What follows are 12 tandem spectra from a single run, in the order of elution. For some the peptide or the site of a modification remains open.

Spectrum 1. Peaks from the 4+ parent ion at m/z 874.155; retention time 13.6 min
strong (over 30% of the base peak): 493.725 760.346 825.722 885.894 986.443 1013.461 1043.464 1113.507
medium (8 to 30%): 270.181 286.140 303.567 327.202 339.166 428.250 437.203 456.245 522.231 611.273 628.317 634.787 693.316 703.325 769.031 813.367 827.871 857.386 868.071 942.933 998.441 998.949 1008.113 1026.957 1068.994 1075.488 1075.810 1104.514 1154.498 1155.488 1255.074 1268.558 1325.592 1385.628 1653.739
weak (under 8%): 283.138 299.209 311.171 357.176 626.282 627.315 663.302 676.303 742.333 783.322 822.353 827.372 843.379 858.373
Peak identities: 703.325 = y_7, 760.346 = y_8 +G, 437.203 = y_9^2 +P[+15.9949], 986.443 = y_10 +P[+15.9949], 493.725 = y_10^2, 1043.464 = y_11 +G, 522.231 = y_11^2, 1268.558 = y_13 +PQ, 634.787 = y_13^2, 1325.592 = y_14 +G, 663.302 = y_14^2, 742.333 = y_16^2 +SA, 1653.739 = y_18 +P[+15.9949]G, 827.372 = y_18^2, 1013.461 = y_33^3, 1075.488 = y_35^3 +GE, 270.181 = b_3 +GLV, 327.202 = b_4 +G, 456.245 = b_5 +E, 1113.507 = b_25^2, 1154.498 = y_12-NH3, 626.282 = y_13-NH3^2, 1104.514 = b_25-H2O^2, 299.209 = a_4, 428.250 = a_5, 283.138 = GPQ internal, 286.140 = VGE internal, 827.871 = y_18^2 isotope
Candidate: GLVGEP[+15.9949]GP[+15.9949]AGSKGESGNKGEP[+15.9949]GSAGPQGP[+15.9949]P[+15.9949]GPSGEEGK (outside chance, 30%)
Observed mass: 3492.591 Da

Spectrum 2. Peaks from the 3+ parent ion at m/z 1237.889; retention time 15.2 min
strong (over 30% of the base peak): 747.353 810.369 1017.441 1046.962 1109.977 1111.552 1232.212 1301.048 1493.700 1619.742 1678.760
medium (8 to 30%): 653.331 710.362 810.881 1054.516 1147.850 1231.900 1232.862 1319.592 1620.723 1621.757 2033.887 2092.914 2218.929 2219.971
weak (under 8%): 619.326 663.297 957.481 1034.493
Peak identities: 619.326 = y_6, 957.481 = y_10, 1054.516 = y_11 +P, 1111.552 = y_12 +G, 1493.700 = y_16, 747.353 = y_16^2, 1621.757 = y_17 +Q, 1678.760 = y_18 +G, 2092.914 = y_22, 1046.962 = y_22^2, 653.331 = b_7, 710.362 = b_8 +G, 1034.493 = b_12, 1319.592 = b_15 +P[+15.9949]GD, 1619.742 = b_18 +KGD, 810.369 = b_18^2, 2033.887 = b_22, 1017.441 = b_22^2, 2218.929 = b_24 +GQ, 1109.977 = b_24^2, 1301.048 = b_28^2, 1231.900 = precursor-H2O^3, 1232.212 = precursor-NH3^3
Candidate: VGDRGPAGPP[+15.9949]GGP[+15.9949]GDKGDP[+15.9949]GEDGQP[+15.9949]GPDGPP[+15.9949]GPAGTTGQR (outside chance, 35%)
Observed mass: 3710.645 Da

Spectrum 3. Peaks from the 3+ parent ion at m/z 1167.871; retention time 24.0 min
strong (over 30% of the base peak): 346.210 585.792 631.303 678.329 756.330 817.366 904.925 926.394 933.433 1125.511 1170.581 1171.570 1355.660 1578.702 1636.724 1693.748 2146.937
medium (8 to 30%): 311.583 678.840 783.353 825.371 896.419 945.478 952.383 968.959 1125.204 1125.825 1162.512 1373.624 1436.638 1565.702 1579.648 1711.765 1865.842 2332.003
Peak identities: 346.210 = y_4, 631.303 = y_7 +P[+15.9949]GD, 817.366 = y_9 +GE, 945.478 = y_10 +K, 1170.581 = y_13 +PGA, 585.792 = y_13^2, 1355.660 = y_15 +GQ, 678.329 = y_15^2, 1711.765 = y_19, 904.925 = y_20^2 +P, 1865.842 = y_21 +G, 933.433 = y_21^2, 968.959 = y_22^2 +A, 1373.624 = y_31^2, 756.330 = b_8, 926.394 = b_10 +P[+15.9949]G, 1565.702 = b_17, 783.353 = b_17^2, 1636.724 = b_18 +A, 1693.748 = b_19 +G, 2146.937 = b_24, 2332.003 = b_26 +GQ, 1578.702 = b_35^2, 896.419 = y_20-NH3^2
Candidate: GAP[+15.9949]GDRGEP[+15.9949]GPP[+15.9949]GPAGFAGPP[+15.9949]GADGQPGAKGEP[+15.9949]GDAGAK (outside chance, 35%)
Observed mass: 3500.591 Da

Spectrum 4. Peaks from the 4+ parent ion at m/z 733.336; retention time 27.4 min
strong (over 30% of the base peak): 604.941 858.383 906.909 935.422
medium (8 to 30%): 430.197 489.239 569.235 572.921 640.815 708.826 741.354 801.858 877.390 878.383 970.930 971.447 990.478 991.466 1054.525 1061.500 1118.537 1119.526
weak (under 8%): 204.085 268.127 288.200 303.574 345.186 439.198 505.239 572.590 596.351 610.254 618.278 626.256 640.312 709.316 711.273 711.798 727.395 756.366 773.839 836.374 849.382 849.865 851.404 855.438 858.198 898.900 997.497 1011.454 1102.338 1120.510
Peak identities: 345.186 = y_3 +P[+15.9949]GR, 489.239 = y_5 +GS, 618.278 = y_6 +E, 430.197 = y_9^2 +P[+15.9949]GA, 708.826 = y_15^2, 801.858 = y_17^2 +GE, 858.383 = y_18^2 +P[+15.9949], 572.590 = y_18^3, 906.909 = y_19^2 +P, 604.941 = y_19^3, 935.422 = y_20^2 +G, 970.930 = y_21^2 +A, 268.127 = b_3 +GPP[+15.9949], 569.235 = b_6 +GPM[+15.9949], 626.256 = b_7 +G, 877.390 = b_10 +PPG, 990.478 = b_11 +L, 1061.500 = b_12 +A, 1118.537 = b_13 +G, 849.382 = y_18-H2O^2, 849.865 = y_18-NH3^2, 505.239 = b_6-CH4SO, 756.366 = b_9-CH4SO, 1054.525 = b_13-CH4SO, 572.921 = y_18^3 isotope
Candidate: GPP[+15.9949]GPM[+15.9949]GPPGLAGPP[+15.9949]GESGREGAP[+15.9949]GAEGSP[+15.9949]GR (outside chance, 25%); or GP[+15.9949]P[+15.9949]GPMGPPGLAGPP[+15.9949]GESGREGAP[+15.9949]GAEGSP[+15.9949]GR (outside chance, 5%)
Same sequence; the site is what is uncertain.
Observed mass: 2929.315 Da

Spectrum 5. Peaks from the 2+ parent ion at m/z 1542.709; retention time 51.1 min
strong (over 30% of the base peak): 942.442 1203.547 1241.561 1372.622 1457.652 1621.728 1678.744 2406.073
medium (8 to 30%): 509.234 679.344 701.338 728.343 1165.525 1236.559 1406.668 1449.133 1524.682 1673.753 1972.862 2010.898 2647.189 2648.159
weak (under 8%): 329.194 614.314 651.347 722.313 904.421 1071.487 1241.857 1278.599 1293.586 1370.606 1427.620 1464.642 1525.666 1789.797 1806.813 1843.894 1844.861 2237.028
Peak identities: 329.194 = y_3 +GPR, 614.314 = y_6 +GPM, 701.338 = y_7 +S, 942.442 = y_10 +P[+15.9949]GA, 1071.487 = y_11 +E, 1241.561 = y_13 +P[+15.9949]G, 1370.606 = y_14 +E, 1427.620 = y_15 +G, 1524.682 = y_16 +P, 1621.728 = y_17 +P, 1678.744 = y_18 +G, 1806.813 = y_19 +Q, 2010.898 = y_21 +GF, 2406.073 = y_25, 1203.547 = y_25^2, 2647.189 = y_28 +P[+15.9949]GA, 1372.622 = y_29^2 +P, 1457.652 = y_31^2 +P[+15.9949]G, 679.344 = b_8, 1278.599 = b_14, 1406.668 = b_15 +Q, 1843.894 = b_20, 1789.797 = y_19-NH3, 1449.133 = y_31-NH3^2, 651.347 = a_8, 509.234 = P[+15.9949]GPP[+15.9949]GA internal
Candidate: GLP[+15.9949]GPP[+15.9949]GAP[+15.9949]GPQGFQGPPGEP[+15.9949]GEP[+15.9949]GASGPMGPR (favoured, 65%)
Observed mass: 3083.403 Da

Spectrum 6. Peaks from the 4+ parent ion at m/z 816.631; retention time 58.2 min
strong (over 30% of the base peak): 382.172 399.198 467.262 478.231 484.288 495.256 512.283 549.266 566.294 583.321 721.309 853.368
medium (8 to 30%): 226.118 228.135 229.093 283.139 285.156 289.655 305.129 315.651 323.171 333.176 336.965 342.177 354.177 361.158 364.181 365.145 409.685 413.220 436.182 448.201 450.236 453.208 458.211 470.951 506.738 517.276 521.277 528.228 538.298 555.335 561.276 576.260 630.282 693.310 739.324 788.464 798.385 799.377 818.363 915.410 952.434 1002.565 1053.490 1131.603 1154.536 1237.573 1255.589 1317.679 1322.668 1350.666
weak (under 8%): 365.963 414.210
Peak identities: 333.176 = y_3 +GEK, 448.201 = y_4 +D, 576.260 = y_5 +Q, 739.324 = y_6 +Y, 853.368 = y_7 +N, 952.434 = y_8 +V, 1053.490 = y_9 +T, 1154.536 = y_10 +T, 1255.589 = y_11 +T, 414.210 = b_3 +REQ, 561.276 = b_4 +F, 721.309 = b_5 +C[+57.0215], 361.158 = b_5^2, 818.363 = b_6 +P, 409.685 = b_6^2, 915.410 = b_7 +P, 458.211 = b_7^2, 506.738 = b_8^2 +P, 1237.573 = b_10 +PQ, 1350.666 = b_11 +I, 693.310 = a_5, 1322.668 = a_11, 323.171 = PPQ internal, 478.231 = TVNY internal, 517.276 = PPPPQ internal
Candidate: REQFC[+57.0215]PPPPQIPN[+0.9840]AQNMTTTVNYQDGEK isolated at M+2 (outside chance, 35%); or REQFC[+57.0215]PPPPQIPNAQN[+0.9840]MTTTVNYQDGEK isolated at M+2 (outside chance, 30%); or REQFC[+57.0215]PPPPQIPNAQNMTTTVNYQDGEK isolated at M+3 (outside chance, 10%); or REQFC[+57.0215]PPPPQIPNAQ[+0.9840]NMTTTVNYQDGEK isolated at M+2 (outside chance, 10%)
Either deamidation, or the instrument picked a heavier isotope.
Observed mass: 3262.495 Da (M+2 peak)

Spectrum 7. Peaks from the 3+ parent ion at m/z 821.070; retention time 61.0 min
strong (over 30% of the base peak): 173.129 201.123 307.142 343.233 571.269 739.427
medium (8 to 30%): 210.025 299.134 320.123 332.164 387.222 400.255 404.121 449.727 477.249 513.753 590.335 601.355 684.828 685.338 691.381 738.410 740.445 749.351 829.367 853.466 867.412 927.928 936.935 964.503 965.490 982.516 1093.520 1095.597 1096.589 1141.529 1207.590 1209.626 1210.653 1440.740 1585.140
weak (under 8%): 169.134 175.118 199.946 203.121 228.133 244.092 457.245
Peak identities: 307.142 = y_2 +C[+57.0215]K, 477.249 = y_4 +GL, 590.335 = y_5 +L, 691.381 = y_6 +T, 964.503 = y_8 +C[+57.0215]L, 1093.520 = y_9 +E, 1207.590 = y_10 +N
Candidate: RLN[+0.9840]LTHC[+57.0215]QDINEC[+57.0215]LTLGLC[+57.0215]K isolated at M+2 (uncertain, 40%); or RLNLTHC[+57.0215]QDINEC[+57.0215]LTLGLC[+57.0215]K isolated at M+3 (outside chance, 30%); or RLNLTHC[+57.0215]Q[+0.9840]DINEC[+57.0215]LTLGLC[+57.0215]K isolated at M+2 (outside chance, 10%); or RLNLTHC[+57.0215]QDIN[+0.9840]EC[+57.0215]LTLGLC[+57.0215]K isolated at M+2 (outside chance, 10%)
Either deamidation, or the instrument picked a heavier isotope.
Observed mass: 2460.188 Da (M+2 peak)

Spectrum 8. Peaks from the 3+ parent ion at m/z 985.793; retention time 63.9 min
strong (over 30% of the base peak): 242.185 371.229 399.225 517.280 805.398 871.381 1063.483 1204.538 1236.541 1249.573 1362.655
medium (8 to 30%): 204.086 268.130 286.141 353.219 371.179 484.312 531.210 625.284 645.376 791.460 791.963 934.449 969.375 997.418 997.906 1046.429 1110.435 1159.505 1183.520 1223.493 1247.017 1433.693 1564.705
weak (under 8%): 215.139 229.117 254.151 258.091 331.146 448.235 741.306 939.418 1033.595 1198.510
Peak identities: 517.280 = y_4, 645.376 = y_5 +K, 805.398 = y_6 +C[+57.0215], 934.449 = y_7 +E, 1063.483 = y_8 +E, 1249.573 = y_9 +W, 625.284 = y_9^2, 1362.655 = y_10 +L, 1433.693 = y_11 +A, 242.185 = b_2 +LK, 371.229 = b_3 +E, 484.312 = b_4 +L, 353.219 = b_3-H2O, 448.235 = b_8-H2O^2, 258.091 = PC[+57.0215] internal
Candidate: LKELP[+15.9949]GVC[+57.0215]NETMMALWEEC[+57.0215]KPC[+57.0215]LK isolated at M+3 (uncertain, 50%); or LKELPGVC[+57.0215]N[+0.9840]ETM[+15.9949]MALWEEC[+57.0215]KPC[+57.0215]LK isolated at M+2 (outside chance, 35%)
Observed mass: 2954.357 Da (M+3 peak)

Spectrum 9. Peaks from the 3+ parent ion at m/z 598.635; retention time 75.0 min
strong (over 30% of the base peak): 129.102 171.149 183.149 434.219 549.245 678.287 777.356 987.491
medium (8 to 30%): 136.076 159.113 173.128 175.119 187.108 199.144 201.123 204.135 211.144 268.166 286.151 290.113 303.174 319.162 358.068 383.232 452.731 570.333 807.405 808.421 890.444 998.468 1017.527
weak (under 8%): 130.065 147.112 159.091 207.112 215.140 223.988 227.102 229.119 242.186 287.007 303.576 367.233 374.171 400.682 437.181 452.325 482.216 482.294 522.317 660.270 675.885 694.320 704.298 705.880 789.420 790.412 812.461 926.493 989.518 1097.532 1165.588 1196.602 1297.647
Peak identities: 175.119 = y_1 +R, 303.174 = y_2 +Q, 434.219 = y_3 +M, 549.245 = y_4 +D, 678.287 = y_5 +E, 777.356 = y_6 +V, 890.444 = y_7 +L, 987.491 = y_8 +P, 242.186 = b_2 +LK, 807.405 = b_6, 452.731 = b_7^2 +P, 286.151 = y_2-NH3, 183.149 = PL-CO internal, 201.123 = VE-CO internal, 211.144 = PL internal, 227.102 = EP internal, 229.119 = VE internal, 290.113 = SW[+15.9949] internal, 374.171 = FEP internal, 437.181 = SW[+15.9949]F internal, 159.091 = W immonium
Candidate: LKSW[+15.9949]FEPLVEDMQR (favoured, 70%)
Observed mass: 1792.883 Da

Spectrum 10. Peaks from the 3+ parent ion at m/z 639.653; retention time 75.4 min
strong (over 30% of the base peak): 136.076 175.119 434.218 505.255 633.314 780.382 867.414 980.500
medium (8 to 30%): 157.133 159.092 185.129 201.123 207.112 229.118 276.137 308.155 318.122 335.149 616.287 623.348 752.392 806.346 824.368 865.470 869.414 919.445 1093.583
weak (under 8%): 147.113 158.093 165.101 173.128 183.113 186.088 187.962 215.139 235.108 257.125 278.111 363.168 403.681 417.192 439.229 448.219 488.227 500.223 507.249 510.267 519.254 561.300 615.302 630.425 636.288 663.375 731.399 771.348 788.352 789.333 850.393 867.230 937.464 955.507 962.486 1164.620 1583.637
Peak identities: 175.119 = y_1 +R, 335.149 = y_2 +C[+57.0215], 434.218 = y_3 +V, 505.255 = y_4 +A, 633.314 = y_5 +Q, 780.382 = y_6 +F, 867.414 = y_7 +S, 980.500 = y_8 +L, 1093.583 = y_9 +I, 448.219 = b_4, 519.254 = b_5 +A, 158.093 = y_1-NH3, 318.122 = y_2-NH3, 417.192 = y_3-NH3, 488.227 = y_4-NH3, 616.287 = y_5-NH3, 850.393 = y_7-NH3, 962.486 = y_8-H2O, 173.128 = SI-CO internal, 183.113 = SI-H2O internal, 186.088 = NA internal, 201.123 = SI internal, 207.112 = SF-CO internal, 235.108 = SF internal, 276.137 = FQ internal, 363.168 = SFQ internal, 136.076 = Y immonium
Candidate: LGYNAN[+0.9840]TSILSFQAVC[+57.0215]R isolated at M+2 (probable, 85%)
Molecular formula: C83H131N23O27S | Explained intensity: 69% | Observed mass: 1915.937 Da (M+2 peak)

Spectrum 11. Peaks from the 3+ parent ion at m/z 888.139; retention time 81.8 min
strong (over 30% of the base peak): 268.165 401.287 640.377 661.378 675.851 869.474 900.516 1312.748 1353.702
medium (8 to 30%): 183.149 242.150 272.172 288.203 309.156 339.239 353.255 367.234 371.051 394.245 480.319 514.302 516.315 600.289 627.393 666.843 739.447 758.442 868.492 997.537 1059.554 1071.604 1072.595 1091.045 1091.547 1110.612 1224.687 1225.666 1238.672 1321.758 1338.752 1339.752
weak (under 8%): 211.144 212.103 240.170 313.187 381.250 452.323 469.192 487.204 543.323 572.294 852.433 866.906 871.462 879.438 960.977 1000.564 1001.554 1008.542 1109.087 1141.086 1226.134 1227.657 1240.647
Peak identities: 272.172 = y_2 +PR, 543.323 = y_5 +SAL, 640.377 = y_6 +P, 739.447 = y_7 +V, 868.492 = y_8 +E, 997.537 = y_9 +E, 1110.612 = y_10 +L, 1238.672 = y_11 +Q, 1353.702 = y_12 +N[+0.9840], 879.438 = y_15^2 +M[+15.9949]EK, 960.977 = y_16^2 +Y, 1091.045 = y_18^2 +FL, 211.144 = b_2 +LP, 268.165 = b_3 +G, 381.250 = b_4 +L, 480.319 = b_5 +V, 627.393 = b_6 +F, 1059.554 = b_18^2, 183.149 = a_2, 240.170 = a_3, 353.255 = a_4, 452.323 = a_5, 367.234 = PGLV internal, 514.302 = PGLVF internal, 1091.547 = y_18^2 isotope
Candidate: LPGLVFLYM[+15.9949]EKN[+0.9840]QLEEVPSALPR isolated at M+2 (probable, 90%)
Molecular formula: C122H194N28O36S | Explained intensity: 39% | Observed mass: 2661.395 Da (M+2 peak)

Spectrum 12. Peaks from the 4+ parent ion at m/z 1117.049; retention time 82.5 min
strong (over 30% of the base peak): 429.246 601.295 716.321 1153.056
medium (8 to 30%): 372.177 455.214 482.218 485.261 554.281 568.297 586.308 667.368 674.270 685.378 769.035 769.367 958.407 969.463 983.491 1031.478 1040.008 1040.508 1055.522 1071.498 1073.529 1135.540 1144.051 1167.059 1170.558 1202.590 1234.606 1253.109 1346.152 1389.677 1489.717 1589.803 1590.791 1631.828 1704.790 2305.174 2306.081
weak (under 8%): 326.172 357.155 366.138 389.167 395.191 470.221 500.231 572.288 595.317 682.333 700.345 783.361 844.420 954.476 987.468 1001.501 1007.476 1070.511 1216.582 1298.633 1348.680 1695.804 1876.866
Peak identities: 429.246 = y_4, 601.295 = y_6 +GD, 716.321 = y_7 +N[+0.9840], 844.420 = y_8 +K, 1007.476 = y_9 +Y, 1135.540 = y_10 +Q, 1234.606 = y_11 +V, 1631.828 = y_14 +HFL, 1040.008 = y_18^2, 1153.056 = y_20^2 +PE, 769.035 = y_20^3, 1202.590 = y_21^2 +V, 1253.109 = y_22^2 +T, 1346.152 = y_23^2 +W, 1389.677 = y_24^2 +S, 1489.717 = y_26^2 +SL, 1589.803 = y_28^2 +SL, 1695.804 = y_30^2 +PD, 372.177 = b_3 +LEE, 485.261 = b_4 +L, 586.308 = b_5 +T, 685.378 = b_6 +V, 1073.529 = b_10, 1216.582 = y_11-H2O, 1876.866 = y_16-NH3, 1031.478 = y_18-NH3^2, 1144.051 = y_20-H2O^2, 568.297 = b_5-H2O, 667.368 = b_6-H2O, 954.476 = b_9-H2O, 1055.522 = b_10-H2O, 326.172 = VPE internal, 389.167 = TDAT internal, 769.367 = y_20^3 isotope, 1040.508 = y_18^2 isotope
Candidate: LEELTVTDATPDSLSLSWTVPEGQFDHFLVQYKN[+0.9840]GDGQPK isolated at M+2 (probable, 90%)
Molecular formula: C200H300N48O68 | Explained intensity: 68% | Observed mass: 4464.167 Da (M+2 peak)

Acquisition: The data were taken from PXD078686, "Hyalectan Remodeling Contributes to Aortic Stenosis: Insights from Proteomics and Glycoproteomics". Source species: Homo sapiens. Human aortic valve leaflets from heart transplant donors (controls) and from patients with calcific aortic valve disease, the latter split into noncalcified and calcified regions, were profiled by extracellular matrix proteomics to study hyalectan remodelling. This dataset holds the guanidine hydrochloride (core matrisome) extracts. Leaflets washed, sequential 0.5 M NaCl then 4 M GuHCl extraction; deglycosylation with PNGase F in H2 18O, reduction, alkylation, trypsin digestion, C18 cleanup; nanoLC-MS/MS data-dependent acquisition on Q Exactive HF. Conditions of this sample: material: aortic valve leaflet; extract: 4 M guanidine hydrochloride extract (core matrisome), deglycosylated. The proteins had been digested by trypsin. Data were collected with HCD fragmentation on Q Exactive HF.